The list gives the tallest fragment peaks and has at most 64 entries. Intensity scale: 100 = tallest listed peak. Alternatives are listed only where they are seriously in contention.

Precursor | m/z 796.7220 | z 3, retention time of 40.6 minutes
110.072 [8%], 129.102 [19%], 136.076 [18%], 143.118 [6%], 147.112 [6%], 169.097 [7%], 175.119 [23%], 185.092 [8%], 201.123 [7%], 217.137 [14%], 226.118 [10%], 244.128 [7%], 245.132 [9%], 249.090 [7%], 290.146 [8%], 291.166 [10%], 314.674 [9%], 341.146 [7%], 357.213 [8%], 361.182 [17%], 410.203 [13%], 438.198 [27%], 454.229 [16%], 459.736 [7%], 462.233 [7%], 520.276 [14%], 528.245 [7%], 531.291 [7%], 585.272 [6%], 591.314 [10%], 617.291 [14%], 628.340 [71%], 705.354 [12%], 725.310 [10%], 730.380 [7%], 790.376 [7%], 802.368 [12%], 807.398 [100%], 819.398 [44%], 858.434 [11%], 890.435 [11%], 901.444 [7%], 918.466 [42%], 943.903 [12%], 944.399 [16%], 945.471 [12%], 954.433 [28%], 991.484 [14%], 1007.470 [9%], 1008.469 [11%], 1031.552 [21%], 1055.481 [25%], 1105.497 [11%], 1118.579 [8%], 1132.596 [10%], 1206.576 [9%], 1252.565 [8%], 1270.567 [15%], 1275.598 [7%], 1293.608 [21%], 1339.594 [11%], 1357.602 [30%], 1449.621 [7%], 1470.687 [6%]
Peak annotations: nothing assigned
Assignment: no confident match
Precursor neutral mass: 2387.144 Da

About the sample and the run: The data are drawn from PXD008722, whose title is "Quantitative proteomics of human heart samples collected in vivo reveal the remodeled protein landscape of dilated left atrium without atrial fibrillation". The sample comes from Homo sapiens. The sample: material: right atrium biopsy; clinical group: mitral valve regurgitation; fraction: 1. The proteins had been digested by trypsin. Instrument: Q Exactive, HCD.